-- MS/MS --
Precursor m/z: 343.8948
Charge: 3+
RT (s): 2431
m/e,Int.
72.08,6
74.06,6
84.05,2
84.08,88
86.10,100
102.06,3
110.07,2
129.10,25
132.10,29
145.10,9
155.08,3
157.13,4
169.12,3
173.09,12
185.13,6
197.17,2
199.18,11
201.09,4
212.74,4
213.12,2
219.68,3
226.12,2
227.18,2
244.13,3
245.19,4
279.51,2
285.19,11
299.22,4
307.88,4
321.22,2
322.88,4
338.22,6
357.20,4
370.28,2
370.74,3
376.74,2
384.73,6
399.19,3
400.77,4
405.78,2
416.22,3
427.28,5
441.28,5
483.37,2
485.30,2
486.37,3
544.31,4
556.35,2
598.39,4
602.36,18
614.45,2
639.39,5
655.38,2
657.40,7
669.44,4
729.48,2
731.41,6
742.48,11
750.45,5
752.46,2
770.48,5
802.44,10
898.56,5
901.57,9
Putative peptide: KTADKKLLL
Estimated probability: 0.99
Mods: none | Theoretical neutral mass: 1028.6594 Da | Error: +3.1 ppm | Explained intensity: 56% | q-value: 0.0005 | Protein: Ubiquitin-like modifier-activating enzyme ATG7 (ATG7, O95352) | Species: Homo sapiens | Precursor neutral mass: 1028.663 Da | Order taken from the database: K6-L7
Peak annotations: 132.10: y1, 245.19: y2, 486.37: y4, 614.45: y5, 729.48: y6, 400.77: y7++, 901.57: y8, 416.22: b4, 544.31: b5, 898.56: b8, 227.18: y2-H2O, 299.22: y5-NH3++, 213.12: b2-NH3, 399.19: b4-NH3, 655.38: b6-NH3, 384.73: b7-NH3++, 441.28: b8-NH3++, 338.22: precursor-NH3+++, 370.28: internal KKL, 483.37: internal KKLL, 74.06: T immonium, 84.08: K-NH3 immonium, 86.10: L/I immonium

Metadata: Material from Homo sapiens was analysed. The sample: extract: MHC class I immunoprecipitated peptides. The workflow contained no protease digestion step. Acquisition was done on orbitrap.